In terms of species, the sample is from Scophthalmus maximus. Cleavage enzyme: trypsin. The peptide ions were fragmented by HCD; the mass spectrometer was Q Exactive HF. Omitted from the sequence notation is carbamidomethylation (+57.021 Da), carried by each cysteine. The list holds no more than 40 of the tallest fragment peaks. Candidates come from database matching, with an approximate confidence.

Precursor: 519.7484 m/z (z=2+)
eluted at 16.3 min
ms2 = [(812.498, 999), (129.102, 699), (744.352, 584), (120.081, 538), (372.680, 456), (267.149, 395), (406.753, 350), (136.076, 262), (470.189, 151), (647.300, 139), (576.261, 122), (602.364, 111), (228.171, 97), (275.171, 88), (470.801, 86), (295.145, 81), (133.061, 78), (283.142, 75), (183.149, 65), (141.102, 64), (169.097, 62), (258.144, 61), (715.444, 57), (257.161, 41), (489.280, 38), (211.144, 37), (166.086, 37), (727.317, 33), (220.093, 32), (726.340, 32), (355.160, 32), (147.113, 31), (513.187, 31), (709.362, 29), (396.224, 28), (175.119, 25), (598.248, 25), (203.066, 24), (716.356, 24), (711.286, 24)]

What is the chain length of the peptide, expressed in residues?
Residues: 9.

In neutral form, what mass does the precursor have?
1037.482 Da, where the mass equals 2 times (m/z − 1.00728).

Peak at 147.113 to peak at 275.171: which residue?
That is a gap of 128.058, so it matches glutamine (Q) (residue mass 128.059).

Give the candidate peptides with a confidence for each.
FFPAGEDQK (99%)

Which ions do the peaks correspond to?
147.113 [y1], 275.171 [y2], 576.261 [y5], 647.300 [y6], 744.352 [y7], 372.680 [y7(2+)], 295.145 [b2], 129.102 [y1-H2O], 257.161 [y2-H2O], 258.144 [y2-NH3], 726.340 [y7-H2O], 267.149 [a2], 141.102 [int PA-CO], 169.097 [int PA], 355.160 [int PAGE], 470.189 [int PAGED], 598.248 [int PAGEDQ], 120.081 [Imm-F]